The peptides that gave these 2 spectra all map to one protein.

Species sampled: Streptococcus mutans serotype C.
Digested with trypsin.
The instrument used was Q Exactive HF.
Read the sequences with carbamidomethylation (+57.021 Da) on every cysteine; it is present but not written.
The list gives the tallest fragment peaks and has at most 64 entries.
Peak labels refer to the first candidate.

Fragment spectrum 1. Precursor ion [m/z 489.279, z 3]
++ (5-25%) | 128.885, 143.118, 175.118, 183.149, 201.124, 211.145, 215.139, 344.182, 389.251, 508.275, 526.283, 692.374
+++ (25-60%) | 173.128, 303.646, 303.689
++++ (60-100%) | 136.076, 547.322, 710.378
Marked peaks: y_1+ +R (175.118) | y_3+ +LT (389.251) | y_5+ +GT (547.322) | y_6+ +Y (710.378) | y_9++ +ELV (526.283) | b_2+ +SL (201.124) | y_6-H2O+ (692.374) | a_2+ (173.128) | internal LT (215.139) | internal LTE (344.182) | imm Y (136.076)
Plausible peptides:
- SLLTELVYGTLTR (high, 99%)

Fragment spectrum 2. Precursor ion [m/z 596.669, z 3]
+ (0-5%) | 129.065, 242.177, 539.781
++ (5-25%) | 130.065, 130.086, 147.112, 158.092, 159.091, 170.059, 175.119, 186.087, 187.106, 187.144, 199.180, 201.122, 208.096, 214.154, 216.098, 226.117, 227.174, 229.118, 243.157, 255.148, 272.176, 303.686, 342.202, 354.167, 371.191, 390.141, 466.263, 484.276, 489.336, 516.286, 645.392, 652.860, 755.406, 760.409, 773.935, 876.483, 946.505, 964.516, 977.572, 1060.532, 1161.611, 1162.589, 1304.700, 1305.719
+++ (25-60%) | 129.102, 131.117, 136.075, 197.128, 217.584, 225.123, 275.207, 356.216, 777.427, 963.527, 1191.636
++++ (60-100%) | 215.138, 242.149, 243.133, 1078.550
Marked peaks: y_1+ +K (147.112) | y_2+ +K (275.207) | y_4+ +TI (489.336) | y_6+ +CQ (777.427) | y_8+ +SV (963.527) | y_9+ +D (1078.550) | y_9++ (539.781) | y_10+ +L (1191.636) | y_11++ +I (652.860) | y_13++ +LE (773.935) | y_13+++ (516.286) | b_2+ +IQ (242.149) | b_4+ +LE (484.276) | y_1-H2O+ (129.102) | y_1-NH3+ (130.086) | y_8-NH3+ (946.505) | y_9-H2O+ (1060.532) | b_2-NH3+ (225.123) | b_4-H2O+ (466.263) | a_2+ (214.154) | internal SV (187.106) | internal TI-CO (187.144) | internal TI-H2O (197.128) | internal IL-CO (199.180) | internal LD-CO (201.122) | internal TI (215.138) | internal IL (227.174) | internal LD (229.118) | internal LE (243.133) | internal ILD (342.202) | internal LEI (356.216) | internal QLE (371.191) | internal CQT (390.141)
Plausible peptides:
- IQLEILDSVCQTIKK (high, 99%)

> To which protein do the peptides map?
16S rRNA (cytosine(967)-C(5))-methyltransferase (rsmB, A0AAX1K0Y0).

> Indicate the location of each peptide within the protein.
SLLTELVYGTLTR (48-60), IQLEILDSVCQTIKK (357-371).

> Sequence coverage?
That is 28 of 440 residues, so 6%.